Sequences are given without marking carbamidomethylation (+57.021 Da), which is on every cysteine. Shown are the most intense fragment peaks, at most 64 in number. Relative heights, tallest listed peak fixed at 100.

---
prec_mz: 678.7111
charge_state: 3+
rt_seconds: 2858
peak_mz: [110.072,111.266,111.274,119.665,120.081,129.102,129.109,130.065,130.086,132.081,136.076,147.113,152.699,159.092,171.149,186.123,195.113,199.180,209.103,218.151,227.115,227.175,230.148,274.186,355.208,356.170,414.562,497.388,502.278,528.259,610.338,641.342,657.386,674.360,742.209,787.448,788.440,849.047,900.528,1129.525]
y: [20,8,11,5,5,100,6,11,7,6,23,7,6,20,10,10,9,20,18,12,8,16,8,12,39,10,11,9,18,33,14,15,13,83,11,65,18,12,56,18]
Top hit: KTELGKQYWLITAFHAK
Posterior probability: 99%
Not ruled out: none close
Modifications: none
Formula: C97H148N24O24
Calculated monoisotopic mass: 2033.1098 Da
Intensity explained: 70%
Bonds covered: 9 of 16
Protein's organism: Homo sapiens
Precursor neutral mass: 2033.111 Da
Fragment ions: 110.07 [Imm-H], 120.08 [Imm-F], 129.10 [y1-H2O], 130.09 [y1-NH3], 136.08 [Imm-Y], 147.11 [y1], 159.09 [Imm-W], 186.12 [internal-GK], 199.18 [internal-LI-CO], 209.10 [internal-HA], 218.15 [y2], 227.18 [internal-LI], 230.15 [b2], 355.21 [y3], 356.17 [internal-AFH], 502.28 [y4], 657.39 [b6], 674.36 [y6], 787.45 [y7], 900.53 [y8]

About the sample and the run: The sample originates from Homo sapiens. Protein digestion was performed with trypsin. Precursor fragmentation: HCD.